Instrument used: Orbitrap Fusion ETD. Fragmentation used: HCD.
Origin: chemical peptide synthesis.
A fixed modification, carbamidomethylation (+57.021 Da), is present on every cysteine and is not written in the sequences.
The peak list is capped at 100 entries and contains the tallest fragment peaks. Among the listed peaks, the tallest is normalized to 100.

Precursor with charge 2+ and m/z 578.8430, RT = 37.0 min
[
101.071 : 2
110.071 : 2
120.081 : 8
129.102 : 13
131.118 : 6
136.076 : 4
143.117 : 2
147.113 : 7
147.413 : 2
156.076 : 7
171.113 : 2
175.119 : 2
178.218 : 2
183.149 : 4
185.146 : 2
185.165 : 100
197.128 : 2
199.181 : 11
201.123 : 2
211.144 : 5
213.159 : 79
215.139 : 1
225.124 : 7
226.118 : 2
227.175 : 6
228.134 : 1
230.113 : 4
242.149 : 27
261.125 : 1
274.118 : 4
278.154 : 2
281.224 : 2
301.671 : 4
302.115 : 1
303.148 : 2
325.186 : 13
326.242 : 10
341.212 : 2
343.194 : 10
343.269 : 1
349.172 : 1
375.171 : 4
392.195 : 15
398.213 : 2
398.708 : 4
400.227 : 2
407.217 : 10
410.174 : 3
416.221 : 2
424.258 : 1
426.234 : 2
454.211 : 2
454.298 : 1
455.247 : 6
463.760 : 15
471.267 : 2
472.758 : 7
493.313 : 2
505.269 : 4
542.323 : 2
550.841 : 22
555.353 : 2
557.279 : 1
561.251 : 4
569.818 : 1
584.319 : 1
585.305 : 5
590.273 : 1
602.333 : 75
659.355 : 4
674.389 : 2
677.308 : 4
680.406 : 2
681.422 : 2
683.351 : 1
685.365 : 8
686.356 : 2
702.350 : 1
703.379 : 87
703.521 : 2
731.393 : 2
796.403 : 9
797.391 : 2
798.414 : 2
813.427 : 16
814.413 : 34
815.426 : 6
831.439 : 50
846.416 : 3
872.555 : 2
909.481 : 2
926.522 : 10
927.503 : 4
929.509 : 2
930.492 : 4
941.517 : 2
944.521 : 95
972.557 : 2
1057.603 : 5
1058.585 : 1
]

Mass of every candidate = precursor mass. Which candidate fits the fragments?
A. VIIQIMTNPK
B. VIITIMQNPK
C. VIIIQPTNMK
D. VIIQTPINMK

Answer: D
Match counts for b and y ions: 10 for A, 8 for B, 10 for C and 15 for D.

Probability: 99%
Identified fragments: 101.071 Q immonium; 129.102 y1-H2O; 147.113 y1; 183.149 internal PI-CO; 185.165 a2; 199.181 internal II-CO; 211.144 internal PI; 213.159 b2; 227.175 internal II; 228.134 internal IN; 230.113 internal QT; 242.149 internal IQ; 261.125 y2-NH3; 278.154 y2; 301.671 y5 2+; 325.186 internal PIN; 326.242 b3; 343.194 internal IQT; 375.171 y3-NH3; 392.195 y3; 407.217 y7-H2O 2+; 416.221 y7 2+; 426.234 internal TPIN; 454.298 b4; 463.760 y8-H2O 2+; 472.758 y8 2+; 555.353 b5; 585.305 y5-NH3; 602.333 y5; 685.365 y6-H2O; 686.356 y6-NH3; 703.379 y6; 813.427 y7-H2O; 814.413 y7-NH3; 815.426 y7-NH3 13C; 831.439 y7; 926.522 y8-H2O; 927.503 y8-NH3; 944.521 y8; 1057.603 y9